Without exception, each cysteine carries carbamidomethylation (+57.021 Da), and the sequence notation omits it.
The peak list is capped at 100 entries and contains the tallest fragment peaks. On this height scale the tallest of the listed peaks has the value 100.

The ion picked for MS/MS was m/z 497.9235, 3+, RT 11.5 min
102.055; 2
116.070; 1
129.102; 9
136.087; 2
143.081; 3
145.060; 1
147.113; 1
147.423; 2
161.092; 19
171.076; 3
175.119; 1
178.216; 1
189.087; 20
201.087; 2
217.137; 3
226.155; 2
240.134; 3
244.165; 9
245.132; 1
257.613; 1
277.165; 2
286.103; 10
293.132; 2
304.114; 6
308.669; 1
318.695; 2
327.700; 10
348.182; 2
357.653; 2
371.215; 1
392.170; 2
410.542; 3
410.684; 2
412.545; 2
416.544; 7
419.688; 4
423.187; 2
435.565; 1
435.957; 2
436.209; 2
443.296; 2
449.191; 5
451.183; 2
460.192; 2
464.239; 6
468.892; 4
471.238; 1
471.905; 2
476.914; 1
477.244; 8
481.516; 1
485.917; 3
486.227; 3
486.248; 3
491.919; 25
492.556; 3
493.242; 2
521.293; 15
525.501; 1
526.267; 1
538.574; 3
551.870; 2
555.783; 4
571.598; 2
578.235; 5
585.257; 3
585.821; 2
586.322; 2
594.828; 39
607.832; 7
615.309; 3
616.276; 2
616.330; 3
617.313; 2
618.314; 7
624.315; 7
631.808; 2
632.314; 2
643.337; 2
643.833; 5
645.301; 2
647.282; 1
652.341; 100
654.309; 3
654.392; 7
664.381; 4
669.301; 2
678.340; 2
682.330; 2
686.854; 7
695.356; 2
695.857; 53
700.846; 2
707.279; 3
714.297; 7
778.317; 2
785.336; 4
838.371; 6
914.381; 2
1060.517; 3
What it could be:
- TSDFSRGSPNAKPK (high, 99%)
Elemental formula: C63H102N20O22; Theoretical neutral mass: 1490.7478 Da; Precursor error: +0.6 ppm; Order not fixed by the main ion series: S5-G7, P9-N10, A11-K12
What each peak is: 129.102 -> y1-H2O | 145.060 -> int. GS | 147.113 -> y1 | 161.092 -> a2 | 171.076 -> b2-H2O | 189.087 -> b2 | 226.155 -> y2-H2O | 244.165 -> y2 | 286.103 -> b3-H2O | 304.114 -> b3 | 327.700 -> y6^2+ | 371.215 -> y7^2+ | 410.684 -> b8-H2O^2+ | 419.688 -> b8^2+ | 423.187 -> a4 | 443.296 -> y4 | 451.183 -> b4 | 464.239 -> y13^3+ | 491.919 -> p-H2O^3+ | 521.293 -> y10^2+ | 585.821 -> y11-H2O^2+ | 586.322 -> y11-H2O^2+ isotope | 594.828 -> y11^2+ | 643.337 -> y12-H2O^2+ | 643.833 -> y12-NH3^2+ | 652.341 -> y12^2+ | 654.392 -> y6 | 686.854 -> y13-H2O^2+ | 695.857 -> y13^2+ | 838.371 -> b8

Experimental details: The sample: run type: standard. Fragmentation = HCD. Material: synthetic peptides.